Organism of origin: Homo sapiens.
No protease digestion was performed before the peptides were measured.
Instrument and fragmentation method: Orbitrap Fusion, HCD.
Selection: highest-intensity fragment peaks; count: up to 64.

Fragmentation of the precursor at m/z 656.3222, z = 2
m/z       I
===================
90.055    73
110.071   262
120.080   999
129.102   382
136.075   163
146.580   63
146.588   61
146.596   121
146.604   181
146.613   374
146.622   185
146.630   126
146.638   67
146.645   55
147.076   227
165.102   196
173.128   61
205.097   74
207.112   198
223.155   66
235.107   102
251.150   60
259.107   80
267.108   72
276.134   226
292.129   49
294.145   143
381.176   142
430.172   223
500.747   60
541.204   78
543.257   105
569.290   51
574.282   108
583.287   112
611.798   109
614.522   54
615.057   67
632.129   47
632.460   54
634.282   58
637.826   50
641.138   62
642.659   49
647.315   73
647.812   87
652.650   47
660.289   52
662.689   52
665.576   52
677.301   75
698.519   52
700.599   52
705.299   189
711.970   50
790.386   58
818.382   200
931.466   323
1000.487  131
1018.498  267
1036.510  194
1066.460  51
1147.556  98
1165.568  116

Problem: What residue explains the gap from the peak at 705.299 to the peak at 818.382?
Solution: The residue matching the gap of 113.083 is leucine or isoleucine (L/I), residue mass 113.084.

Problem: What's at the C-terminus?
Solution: Alanine (A)

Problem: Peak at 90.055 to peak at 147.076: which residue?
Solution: With a residue mass of 57.021, glycine (G) matches the gap of 57.021.

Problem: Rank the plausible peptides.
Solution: FQYEHILSFGA
Assignment confidence: almost certain, 99%

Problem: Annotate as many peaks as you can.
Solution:
| m/z | ion |
|---|---|
| 90.055 | y1 |
| 110.071 | imm. H |
| 120.080 | imm. F |
| 136.075 | imm. Y |
| 147.076 | y2 |
| 205.097 | int(FG) |
| 207.112 | int(SF-CO) |
| 223.155 | int(HI-CO) |
| 235.107 | int(SF) |
| 251.150 | int(HI) |
| 259.107 | b2-NH3 |
| 267.108 | int(EH) |
| 276.134 | b2 |
| 292.129 | int(QY) |
| 294.145 | y3 |
| 381.176 | y4 |
| 430.172 | int(YEH) |
| 500.747 | b8-H2O 2+ |
| 543.257 | int(YEHI) |
| 574.282 | b9-H2O 2+ |
| 583.287 | b9 2+ |
| 611.798 | b10 2+ |
| 647.315 | p-H2O 2+ |
| 647.812 | p-NH3 2+ |
| 677.301 | a5 |
| 705.299 | b5 |
| 790.386 | a6 |
| 818.382 | b6 |
| 931.466 | b7 |
| 1000.487 | b8-H2O |
| 1018.498 | b8 |
| 1036.510 | y9 |
| 1147.556 | b9-H2O |
| 1165.568 | b9 |

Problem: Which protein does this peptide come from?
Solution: Unconventional myosin-X (MYO10, Q9HD67), residues 1994 to 2004.

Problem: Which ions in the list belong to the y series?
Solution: y1, y2, y3, y4 and y9.

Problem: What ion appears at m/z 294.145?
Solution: The peak at m/z 294.145 is assigned to y3, which represents the last 3 residues (FGA), charge 1+.